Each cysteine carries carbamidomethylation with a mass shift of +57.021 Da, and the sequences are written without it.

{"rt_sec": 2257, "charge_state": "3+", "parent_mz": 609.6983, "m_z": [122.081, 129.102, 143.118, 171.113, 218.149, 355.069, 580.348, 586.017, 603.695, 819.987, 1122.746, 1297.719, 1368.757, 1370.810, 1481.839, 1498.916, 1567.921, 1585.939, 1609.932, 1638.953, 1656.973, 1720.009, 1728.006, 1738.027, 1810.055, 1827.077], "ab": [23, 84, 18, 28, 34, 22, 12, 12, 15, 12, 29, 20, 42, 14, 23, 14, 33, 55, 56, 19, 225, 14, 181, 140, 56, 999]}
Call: VAASKERNGLSLAALKKA [0.99]
Modifications: none | Monoisotopic mass: 1826.0738 Da | Error: -0.4 ppm | Bond coverage: 10 of 17 | Source protein: Histone H1.5 (H1-5, P16401) | Position in protein: 51-68 | Order taken from the database: E6-A13
Fragment matches: a2 = 143.118; b2 = 171.113; y2 = 218.149; parent-18^3 = 603.695; y16-18^2 = 819.987; b13 = 1297.719; b14 = 1368.757; y13 = 1370.810; b15 = 1481.839; y14 = 1498.916; y15-18 = 1567.921; y15 = 1585.939; b16 = 1609.932; y16-18 = 1638.953; y16 = 1656.973; b17-18 = 1720.009; y17 = 1728.006; b17 = 1738.027; parent = 1827.077

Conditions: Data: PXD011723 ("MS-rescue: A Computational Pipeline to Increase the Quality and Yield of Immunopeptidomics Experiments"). The sample analysed here came from Homo sapiens. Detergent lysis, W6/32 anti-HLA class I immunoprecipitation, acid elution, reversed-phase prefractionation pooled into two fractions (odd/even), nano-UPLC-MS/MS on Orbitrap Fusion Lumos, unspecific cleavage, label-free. Sample conditions: strain: Jurkat; material: cells; health: T-cell acute lymphoblastic leukemia; treatment: lysis with sodium deoxycholate; dose: 0.25% (w/v); extract: HLA class I immunoprecipitation (W6/32); fraction: pooled odd fractions. No digest: the peptides were measured without adding a protease. What were the spectra measured on? Orbitrap Fusion Lumos.